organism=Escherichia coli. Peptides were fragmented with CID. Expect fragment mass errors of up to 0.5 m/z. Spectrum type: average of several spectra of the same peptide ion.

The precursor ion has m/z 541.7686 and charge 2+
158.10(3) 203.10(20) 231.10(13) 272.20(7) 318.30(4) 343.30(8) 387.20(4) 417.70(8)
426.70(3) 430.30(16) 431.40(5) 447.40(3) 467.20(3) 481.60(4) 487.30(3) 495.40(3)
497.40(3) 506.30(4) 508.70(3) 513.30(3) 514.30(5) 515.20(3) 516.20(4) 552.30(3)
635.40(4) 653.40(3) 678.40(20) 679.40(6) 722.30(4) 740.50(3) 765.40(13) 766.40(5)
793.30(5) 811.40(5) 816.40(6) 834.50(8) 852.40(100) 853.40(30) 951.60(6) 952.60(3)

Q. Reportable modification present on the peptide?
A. No reportable modification.

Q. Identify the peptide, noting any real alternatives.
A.
#1 MVSSFTSAPR | confident, 99%

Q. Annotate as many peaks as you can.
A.
| m/z | ion |
|---|---|
| 852.40 | y8 |
| 853.40 | y8 iso1 |
| 203.10 | a2 |
| 678.40 | y6 |
| 430.30 | y4 |
| 765.40 | y7 |
| 231.10 | b2 |
| 343.30 | y3 |
| 834.50 | y8-H2O |
| 272.20 | y2 |
| 679.40 | y6 iso1 |
| 951.60 | y9 |
| 514.30 | y5-NH3 |
| 766.40 | y7 iso1 |
| 793.30 | b8-H2O |
| 431.40 | y4 iso1 |
| 811.40 | b8 |
| 387.20 | b4-H2O |
| 722.30 | b7-H2O |
| 635.40 | b6-H2O |
| 318.30 | b3 |
| 513.30 | y5-H2O |
| 952.60 | y9 iso1 |
| 653.40 | b6 |
| 158.10 | y1-NH3 |
| 552.30 | b5 |
| 426.70 | y8^2 |
| 740.50 | b7 |

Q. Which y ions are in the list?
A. y2, y3, y4, y6, y7, y8 and y9.

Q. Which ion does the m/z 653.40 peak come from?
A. The peak at m/z 653.40 belongs to b6, i.e. the first 6 residues (MVSSFT), charge 1+.

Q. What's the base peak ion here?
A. Peak at m/z 852.40, assigned y8: the last 8 residues (SSFTSAPR), charge 1+.